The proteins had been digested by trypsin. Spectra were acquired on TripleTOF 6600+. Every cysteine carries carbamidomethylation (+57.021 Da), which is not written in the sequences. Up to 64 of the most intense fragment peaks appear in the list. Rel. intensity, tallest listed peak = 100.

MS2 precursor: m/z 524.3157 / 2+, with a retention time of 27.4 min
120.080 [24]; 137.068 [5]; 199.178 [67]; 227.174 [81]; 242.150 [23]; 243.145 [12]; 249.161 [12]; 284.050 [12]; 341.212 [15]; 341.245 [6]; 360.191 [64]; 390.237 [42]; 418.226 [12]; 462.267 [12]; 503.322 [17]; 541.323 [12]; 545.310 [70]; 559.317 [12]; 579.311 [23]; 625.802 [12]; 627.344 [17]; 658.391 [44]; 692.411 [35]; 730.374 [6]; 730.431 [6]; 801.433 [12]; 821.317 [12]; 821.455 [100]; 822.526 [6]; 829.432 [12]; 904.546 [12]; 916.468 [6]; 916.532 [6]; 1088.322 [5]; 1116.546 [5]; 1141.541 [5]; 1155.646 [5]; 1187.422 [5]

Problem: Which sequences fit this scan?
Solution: IIYLGKPPF
Reliability: very strong

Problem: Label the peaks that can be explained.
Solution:
ion	m/z
imm F	120.080
a(2)	199.178
b(2)	227.174
y(3)	360.191
b(3)	390.237
int. YLGK	462.267
b(4)	503.322
y(5)	545.310
y(6)	658.391
y(7)	821.455

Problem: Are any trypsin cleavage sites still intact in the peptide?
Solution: Zero.

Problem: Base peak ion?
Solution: m/z 821.455 is identified as y(7), representing the last 7 residues (YLGKPPF), charge 1+.

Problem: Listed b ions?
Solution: b2, b3 and b4.

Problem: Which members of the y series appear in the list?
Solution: y3, y5, y6 and y7.